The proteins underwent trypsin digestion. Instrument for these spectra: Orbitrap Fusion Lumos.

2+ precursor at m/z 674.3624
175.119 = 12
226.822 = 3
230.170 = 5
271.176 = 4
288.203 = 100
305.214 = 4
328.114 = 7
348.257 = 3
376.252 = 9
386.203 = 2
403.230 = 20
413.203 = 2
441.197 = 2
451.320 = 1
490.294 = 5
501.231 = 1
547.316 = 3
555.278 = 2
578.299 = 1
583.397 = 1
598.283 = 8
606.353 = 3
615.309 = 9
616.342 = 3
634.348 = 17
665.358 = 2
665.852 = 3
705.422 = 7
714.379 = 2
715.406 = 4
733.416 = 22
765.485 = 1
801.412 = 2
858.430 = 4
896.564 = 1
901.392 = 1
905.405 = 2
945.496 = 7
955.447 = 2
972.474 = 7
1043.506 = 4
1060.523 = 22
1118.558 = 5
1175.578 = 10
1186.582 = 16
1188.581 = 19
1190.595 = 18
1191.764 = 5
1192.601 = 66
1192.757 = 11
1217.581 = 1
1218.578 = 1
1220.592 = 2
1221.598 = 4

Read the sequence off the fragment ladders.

The precursor's neutral mass is 1346.710 Da, given m/z 674.3624 and charge 2+.

y-ion ladder, read starting at the C-terminus, from H2O plus a proton (19.018):
y1 175.119: +156.101 = R
y2 288.203: +113.084 = L/I
y3 403.230: +115.027 = D
y5 615.309: +212.079 = maybe D + P; order not shown
y6 714.379: +99.070 = V
y7 801.412: +87.033 = S
y8 858.430: +57.018 = G
y9 972.474: +114.044 = N
MH+ minus the last y ion: 375.24 = A with the terminal +304.21

b series, read from the N-terminus, beginning at a proton (1.007):
b1 376.252: +375.245 = A with the terminal +304.21
b2 490.294: +114.042 = N
b3 547.316: +57.022 = G
b4 634.348: +87.032 = S
b5 733.416: +99.068 = V
b7 945.496: +212.080 = maybe D + P; order not shown
b8 1060.523: +115.027 = D
Subtracting water and the last b ion from MH+: 269.18 = maybe L/I + R; order not shown

These singly charged ions give only part of the sequence: (tmtpro)-ANGSV[gap 212.080]DLR. Mass does not tell L from I, so L stands for either.

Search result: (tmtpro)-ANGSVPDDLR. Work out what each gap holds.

212.080 Da is PD, whose residues add up to 212.080.
Total: 1346.711 Da calculated, 1346.710 Da from the precursor.

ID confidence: 0.99
Labelled peaks:
175.119 → y(1)
288.203 → y(2)
403.230 → y(3)
615.309 → y(5)
714.379 → y(6)
801.412 → y(7)
858.430 → y(8)
972.474 → y(9)
376.252 → b(1)
490.294 → b(2)
547.316 → b(3)
634.348 → b(4)
733.416 → b(5)
945.496 → b(7)
1060.523 → b(8)
271.176 → y(2)-NH3
386.203 → y(3)-NH3
501.231 → y(4)-NH3
598.283 → y(5)-NH3
955.447 → y(9)-NH3
616.342 → b(4)-H2O
715.406 → b(5)-H2O
1043.506 → b(8)-NH3
348.257 → a(1)
606.353 → a(4)
705.422 → a(5)
665.358 → prec-H2O++
665.852 → prec-NH3++
328.114 → int PDD
441.197 → int PDDL
305.214 → whole tag